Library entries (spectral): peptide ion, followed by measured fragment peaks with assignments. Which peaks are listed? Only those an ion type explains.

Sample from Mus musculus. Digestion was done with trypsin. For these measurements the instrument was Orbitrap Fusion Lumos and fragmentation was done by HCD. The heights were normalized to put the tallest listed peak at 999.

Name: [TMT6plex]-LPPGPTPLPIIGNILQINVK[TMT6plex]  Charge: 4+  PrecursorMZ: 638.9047
376.276	999 y(1)
230.170	797 whole tag
594.382	774 b(4)
792.482	436 b(6)
475.345	415 y(2)
343.254	368 b(1)
589.388	344 y(3)
702.471	289 y(4)
608.378	234 internal-PIIGNI
1002.619	205 b(8)
830.528	200 y(5)
495.292	191 internal-PIIGN
774.471	190 b(6)-H2O
614.382	186 y(9)^2
285.156	169 internal-IGN
450.235	131 internal-PPGPT
944.608	131 y(6) 13C
943.613	129 y(6)
Certainty: 99%

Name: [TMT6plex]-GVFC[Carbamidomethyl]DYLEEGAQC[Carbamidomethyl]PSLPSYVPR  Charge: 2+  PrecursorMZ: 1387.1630
808.385	999 b(5)
230.170	547 whole tag
971.449	426 b(6)
386.260	426 b(2)
287.192	380 b(1)
718.388	379 y(6)
358.265	362 a(2)
1431.703	354 y(13)
1015.557	310 y(9)
943.454	284 a(6)
272.171	269 y(2)
1966.938	263 y(17) 13C
533.329	244 b(3)
255.145	235 y(2)-NH3
1085.538	229 b(7) 13C
1342.616	226 b(9)
1213.574	218 b(8)
1084.535	203 b(7)
1560.746	186 y(14)
1175.587	183 y(10)
1690.793	166 y(15) 13C
1965.941	149 y(17)
175.119	131 y(1)
259.196	124 a(1)
1689.792	110 y(15)
1470.677	103 b(11)
831.473	103 y(7)
505.334	101 a(3)
447.224	100 internal-PSYV
Certainty: 99%